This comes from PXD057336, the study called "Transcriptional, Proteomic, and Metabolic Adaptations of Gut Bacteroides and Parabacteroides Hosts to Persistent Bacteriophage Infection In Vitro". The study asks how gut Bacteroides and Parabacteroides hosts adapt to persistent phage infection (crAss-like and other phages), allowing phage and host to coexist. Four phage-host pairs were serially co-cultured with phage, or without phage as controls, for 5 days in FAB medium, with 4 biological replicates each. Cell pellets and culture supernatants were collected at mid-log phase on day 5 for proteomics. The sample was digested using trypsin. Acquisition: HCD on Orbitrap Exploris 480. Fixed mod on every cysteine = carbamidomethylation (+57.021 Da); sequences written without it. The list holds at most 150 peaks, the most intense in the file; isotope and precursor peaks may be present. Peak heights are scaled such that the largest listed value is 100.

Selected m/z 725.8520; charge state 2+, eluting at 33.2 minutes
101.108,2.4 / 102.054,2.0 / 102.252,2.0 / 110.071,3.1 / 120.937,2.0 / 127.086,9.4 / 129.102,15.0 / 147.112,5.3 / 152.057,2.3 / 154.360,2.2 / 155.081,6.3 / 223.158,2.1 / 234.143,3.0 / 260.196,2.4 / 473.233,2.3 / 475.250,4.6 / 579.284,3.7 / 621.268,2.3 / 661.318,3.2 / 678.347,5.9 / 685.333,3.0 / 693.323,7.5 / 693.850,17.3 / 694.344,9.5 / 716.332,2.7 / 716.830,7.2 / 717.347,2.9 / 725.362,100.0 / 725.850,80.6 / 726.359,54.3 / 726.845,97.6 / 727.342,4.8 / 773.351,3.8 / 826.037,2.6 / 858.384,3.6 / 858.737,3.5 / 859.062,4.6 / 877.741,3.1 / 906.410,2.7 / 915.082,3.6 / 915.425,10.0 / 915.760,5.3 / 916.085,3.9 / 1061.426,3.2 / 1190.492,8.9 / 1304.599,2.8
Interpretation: KSAADYHPM[Oxidation]TVSK (very likely, 90%)
Chemical formula: C62H99N17O21S | Monoisotopic mass: 1449.6922 Da | Explained intensity: 28% | Cleavages seen: 4 of 12 | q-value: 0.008 | Protein: Alpha-2-macroglobulin domain-containing protein (DWX27_01035, A0AAQ0LW25) | Location: 160-172 | Measured neutral mass: 1449.689 Da | Residues the ladder does not order: K1-D5, Y6-H7, P8-V11
Fragment assignments: 147.112: y1 +K, 234.143: y2 +S, 678.347: y6, 473.233: b5, 773.351: b7 +YH, 1304.599: b12, 129.102: y1-H2O, 661.318: y6-NH3, 101.108: a1, 693.850: parent-CH4SO^2+, 717.347: parent-NH3^2+, 725.850: parent^2+, 110.071: imm H